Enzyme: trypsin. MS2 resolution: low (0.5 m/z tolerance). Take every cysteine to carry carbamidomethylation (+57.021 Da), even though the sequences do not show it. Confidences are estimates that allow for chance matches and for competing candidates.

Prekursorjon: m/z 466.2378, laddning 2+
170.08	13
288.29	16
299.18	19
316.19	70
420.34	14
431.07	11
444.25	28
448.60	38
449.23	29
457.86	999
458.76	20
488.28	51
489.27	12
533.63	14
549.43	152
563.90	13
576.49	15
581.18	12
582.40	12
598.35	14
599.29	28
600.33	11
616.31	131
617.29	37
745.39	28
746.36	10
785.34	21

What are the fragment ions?
488.28 is y4 | 616.31 is y5 +Q | 745.39 is y6 +E | 316.19 is b2 +WE | 444.25 is b3 +Q | 785.34 is b6 +PMI | 599.29 is y5-NH3 | 489.27 is y4 13C | 600.33 is y5-NH3 13C | 617.29 is y5 13C | 746.36 is y6 13C

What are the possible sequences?
WEQPMIK
ID confidence: 0.99

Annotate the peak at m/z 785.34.
Ion b6 is the peak at m/z 785.34: the first 6 residues (WEQPMI), charge 1+.